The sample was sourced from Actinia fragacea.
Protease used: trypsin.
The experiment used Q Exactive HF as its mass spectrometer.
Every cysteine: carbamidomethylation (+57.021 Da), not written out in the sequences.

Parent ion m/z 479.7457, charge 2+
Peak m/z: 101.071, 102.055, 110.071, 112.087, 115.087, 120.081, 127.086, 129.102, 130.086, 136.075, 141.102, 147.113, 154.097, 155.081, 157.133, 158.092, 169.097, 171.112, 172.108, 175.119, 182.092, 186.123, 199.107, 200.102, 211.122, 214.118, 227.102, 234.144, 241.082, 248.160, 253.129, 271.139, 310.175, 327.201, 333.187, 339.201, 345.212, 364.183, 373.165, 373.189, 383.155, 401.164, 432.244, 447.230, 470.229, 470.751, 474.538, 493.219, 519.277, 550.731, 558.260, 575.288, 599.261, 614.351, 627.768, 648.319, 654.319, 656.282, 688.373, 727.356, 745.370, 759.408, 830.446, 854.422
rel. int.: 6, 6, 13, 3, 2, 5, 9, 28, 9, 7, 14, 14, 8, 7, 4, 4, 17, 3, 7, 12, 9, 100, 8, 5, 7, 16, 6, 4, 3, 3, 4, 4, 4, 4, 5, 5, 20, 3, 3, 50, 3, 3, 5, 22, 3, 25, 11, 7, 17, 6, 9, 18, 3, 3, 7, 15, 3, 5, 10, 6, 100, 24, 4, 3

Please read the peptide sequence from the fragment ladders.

The precursor sits at m/z 479.7457 with charge 2+, so the neutral mass is 957.477 Da.

y series | from C-terminus | start H2O + H+ (19.018):
y1 147.113: +128.095 = K
y2 248.160: +101.047 = T
y3 345.212: +97.052 = P
y4 432.244: +87.032 = S
y5 519.277: +87.033 = S
y6 648.319: +129.042 = E
y7 745.370: +97.051 = P
Whole peptide (MH+) minus the last y ion: 213.11 = possibly G + R, or N + V

Sequence with mass gaps: (213.11 Da)PESSPTK.

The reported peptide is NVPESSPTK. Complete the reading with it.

NV accounts for the 213.11 gap (calc. 213.111).
Calculated mass 957.477 Da; observed 957.477 Da.

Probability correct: 99%
Assignments: immonium E (102.055); y1-H2O+ (129.102); y1-NH3+ (130.086); y1+ (147.113); PT-CO internal (171.112); a2+ (186.123); PT internal (199.107); b2+ (214.118); PE internal (227.102); y2+ (248.160); y3-H2O+ (327.201); y3+ (345.212); y7-H2O++ (364.183); y7++ (373.189); PESS internal (401.164); y4+ (432.244); y5+ (519.277); y6+ (648.319); y7-H2O+ (727.356); y7+ (745.370)